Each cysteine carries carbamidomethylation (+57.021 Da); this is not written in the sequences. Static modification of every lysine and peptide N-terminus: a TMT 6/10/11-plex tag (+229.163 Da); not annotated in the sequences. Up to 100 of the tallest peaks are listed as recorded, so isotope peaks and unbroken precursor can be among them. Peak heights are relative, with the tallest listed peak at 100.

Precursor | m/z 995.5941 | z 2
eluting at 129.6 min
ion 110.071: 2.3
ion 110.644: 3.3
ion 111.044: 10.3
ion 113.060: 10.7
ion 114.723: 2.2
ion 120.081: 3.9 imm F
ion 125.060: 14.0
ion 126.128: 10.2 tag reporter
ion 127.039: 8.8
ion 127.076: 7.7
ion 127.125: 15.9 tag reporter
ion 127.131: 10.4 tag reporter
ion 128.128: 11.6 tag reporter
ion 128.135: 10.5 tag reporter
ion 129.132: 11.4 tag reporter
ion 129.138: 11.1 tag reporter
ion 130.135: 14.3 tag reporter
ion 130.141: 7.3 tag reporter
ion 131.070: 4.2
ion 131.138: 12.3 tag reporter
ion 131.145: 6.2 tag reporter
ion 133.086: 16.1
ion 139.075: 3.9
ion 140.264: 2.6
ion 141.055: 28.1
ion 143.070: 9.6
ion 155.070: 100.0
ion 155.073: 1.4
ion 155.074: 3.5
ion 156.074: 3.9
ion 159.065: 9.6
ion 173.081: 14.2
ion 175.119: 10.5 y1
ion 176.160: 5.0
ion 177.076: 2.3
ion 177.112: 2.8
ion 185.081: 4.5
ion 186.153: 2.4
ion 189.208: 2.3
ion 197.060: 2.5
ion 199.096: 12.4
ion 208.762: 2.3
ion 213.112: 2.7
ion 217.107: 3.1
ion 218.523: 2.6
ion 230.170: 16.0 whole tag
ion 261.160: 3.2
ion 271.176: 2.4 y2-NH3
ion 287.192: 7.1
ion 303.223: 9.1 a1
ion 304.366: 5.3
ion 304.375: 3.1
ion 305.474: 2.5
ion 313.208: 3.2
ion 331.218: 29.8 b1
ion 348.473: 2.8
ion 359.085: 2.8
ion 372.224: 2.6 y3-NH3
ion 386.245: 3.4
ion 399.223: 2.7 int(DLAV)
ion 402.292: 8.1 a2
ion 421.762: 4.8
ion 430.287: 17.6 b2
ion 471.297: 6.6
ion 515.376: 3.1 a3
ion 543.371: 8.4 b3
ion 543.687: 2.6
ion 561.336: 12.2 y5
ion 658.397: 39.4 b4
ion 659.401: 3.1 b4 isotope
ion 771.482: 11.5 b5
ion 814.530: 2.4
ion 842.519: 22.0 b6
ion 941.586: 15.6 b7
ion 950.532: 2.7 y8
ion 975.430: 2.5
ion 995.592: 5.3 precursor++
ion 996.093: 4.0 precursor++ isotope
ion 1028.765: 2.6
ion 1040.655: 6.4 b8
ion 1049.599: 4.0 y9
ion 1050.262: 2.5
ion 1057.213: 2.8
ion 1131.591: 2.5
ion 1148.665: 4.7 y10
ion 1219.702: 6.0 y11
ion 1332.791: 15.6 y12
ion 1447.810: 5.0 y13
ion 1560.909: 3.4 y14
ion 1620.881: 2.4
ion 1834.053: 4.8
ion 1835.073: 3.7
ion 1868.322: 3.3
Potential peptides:
1. TVLDLAVVLFETATLR, very strong
Elemental formula: C89[13C]4H157N20[15N]O26
Error: +1.2 ppm
Share of listed intensity explained: 51%
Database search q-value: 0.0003
Organism: Homo sapiens
Observed mass: 1989.174 Da
Order taken from the database: L9-E11, T12-L15

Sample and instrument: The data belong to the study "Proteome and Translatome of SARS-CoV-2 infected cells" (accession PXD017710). Source species: Homo sapiens. Sample conditions: run type: fraction series; material: cells; fraction: 8. Digestion protease: trypsin. Fragmentation by HCD; spectra measured on Q Exactive HF.